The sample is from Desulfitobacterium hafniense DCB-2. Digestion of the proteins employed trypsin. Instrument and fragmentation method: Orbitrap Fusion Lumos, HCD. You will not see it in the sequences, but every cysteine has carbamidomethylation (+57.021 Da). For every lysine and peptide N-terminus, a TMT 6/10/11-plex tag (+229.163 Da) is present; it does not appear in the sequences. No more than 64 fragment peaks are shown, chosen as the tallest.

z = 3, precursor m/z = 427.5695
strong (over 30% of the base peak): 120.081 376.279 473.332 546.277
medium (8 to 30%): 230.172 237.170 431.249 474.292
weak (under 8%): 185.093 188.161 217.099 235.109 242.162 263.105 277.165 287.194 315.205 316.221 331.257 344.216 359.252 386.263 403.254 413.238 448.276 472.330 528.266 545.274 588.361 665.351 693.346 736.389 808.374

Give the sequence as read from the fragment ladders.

Precursor at m/z 427.5695 and 3+, hence neutral mass 1279.687 Da.

Series: y; read from: C-terminus; start: water plus a proton (19.018):
y1 376.279: +357.261 = K(+229.16)
y2 473.332: +97.053 = P
y3 588.361: +115.029 = D
The gap from the last y ion to the whole peptide (MH+) is 692.33, which corresponds to a gap, not read here

Reading from the N-terminal end, the b series starts at a proton (1.007):
b1 287.194: +286.187 = G with the terminal +229.16
b2 344.216: +57.022 = G
b3 431.249: +87.033 = S
b4 546.277: +115.028 = D
b5 693.346: +147.069 = F
b6 808.374: +115.028 = D
From: last b ion; to: whole peptide (MH+ - H2O); difference: 454.31 = perhaps K(+229.16) + P (order unknown)

The peptide that matches is GGSDFDPK, with a calculated mass of 1279.681 Da.

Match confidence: 0.99
Fragment annotation:
m/z 120.081: Imm-F
m/z 230.172: tag ion
m/z 235.109: int. DF-CO
m/z 237.170: y2 2+
m/z 263.105: int. DF
m/z 287.194: b1
m/z 316.221: a2
m/z 344.216: b2
m/z 359.252: y1-NH3
m/z 376.279: y1
m/z 403.254: a3
m/z 413.238: b3-H2O
m/z 431.249: b3
m/z 473.332: y2
m/z 528.266: b4-H2O
m/z 546.277: b4
m/z 588.361: y3
m/z 665.351: a5
m/z 693.346: b5
m/z 808.374: b6